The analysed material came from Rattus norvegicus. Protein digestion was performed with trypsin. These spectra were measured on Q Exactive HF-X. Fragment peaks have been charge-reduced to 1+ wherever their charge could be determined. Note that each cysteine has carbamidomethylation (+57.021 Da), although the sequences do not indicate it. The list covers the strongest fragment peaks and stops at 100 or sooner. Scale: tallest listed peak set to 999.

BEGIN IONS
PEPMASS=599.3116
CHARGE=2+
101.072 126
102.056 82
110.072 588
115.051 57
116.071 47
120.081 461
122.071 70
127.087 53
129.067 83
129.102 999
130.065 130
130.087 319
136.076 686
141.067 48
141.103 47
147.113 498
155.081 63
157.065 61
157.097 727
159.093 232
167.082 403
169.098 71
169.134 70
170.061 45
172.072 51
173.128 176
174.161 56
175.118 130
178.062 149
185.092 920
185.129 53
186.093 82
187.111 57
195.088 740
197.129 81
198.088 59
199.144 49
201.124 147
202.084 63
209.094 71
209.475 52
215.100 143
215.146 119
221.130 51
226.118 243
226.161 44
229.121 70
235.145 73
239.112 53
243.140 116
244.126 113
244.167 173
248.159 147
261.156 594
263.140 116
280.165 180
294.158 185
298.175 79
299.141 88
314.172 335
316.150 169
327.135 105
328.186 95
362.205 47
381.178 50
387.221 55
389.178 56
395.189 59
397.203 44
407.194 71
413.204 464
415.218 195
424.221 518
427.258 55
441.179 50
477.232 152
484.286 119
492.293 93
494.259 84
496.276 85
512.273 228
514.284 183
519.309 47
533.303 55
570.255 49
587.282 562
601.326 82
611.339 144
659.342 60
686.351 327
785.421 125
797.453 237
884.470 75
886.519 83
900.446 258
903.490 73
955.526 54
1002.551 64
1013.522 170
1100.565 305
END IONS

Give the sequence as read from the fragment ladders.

The 2+ precursor ion, m/z 599.3116, has neutral mass 1196.609 Da.

The y ions, taken from the C-terminus, build up from water plus a proton (19.018):
y1 147.113: +128.095 = K
y2 248.159: +101.046 = T
y4 512.273: +264.114 = tentatively T + Y, order unknown
y5 611.339: +99.066 = V
MH+ - last y ion: 586.28 = a gap (residues unknown)

Take a proton (1.007) as the start and read the b series from the N-terminus:
b2 215.100: +214.093 = tentatively D + V, order unknown
b3 328.186: +113.086 = L/I
b4 427.258: +99.072 = V
b5 587.282: +160.024 = C(+57.02)
b6 686.351: +99.069 = V

Reading, N- to C-terminus: [214.093]LVCV[264.114]TK (unresolved stretches are given as masses). L is written for L/I.

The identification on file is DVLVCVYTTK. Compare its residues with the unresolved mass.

Gap 214.093 -> DV (214.095)
Gap 264.114 -> YT (264.111)
Peptide mass: 1196.611 Da (calculated).

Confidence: fairly high
Ions assigned: {"129.102": "y1-H2O", "130.087": "y1-NH3", "136.076": "Imm-Y", "147.113": "y1", "187.111": "a2", "215.100": "b2", "248.159": "y2", "328.186": "b3", "427.258": "b4", "494.259": "y4-H2O", "512.273": "y4", "587.282": "b5", "611.339": "y5", "686.351": "b6"}
Apparently also in the isolation window: PSIDVVYYNK (2+), giving b2 185.092, y2 261.156, b3 298.175, b4 413.204, y3 424.221, y6 785.421, y7 900.446, y8 1013.522, y9 1100.565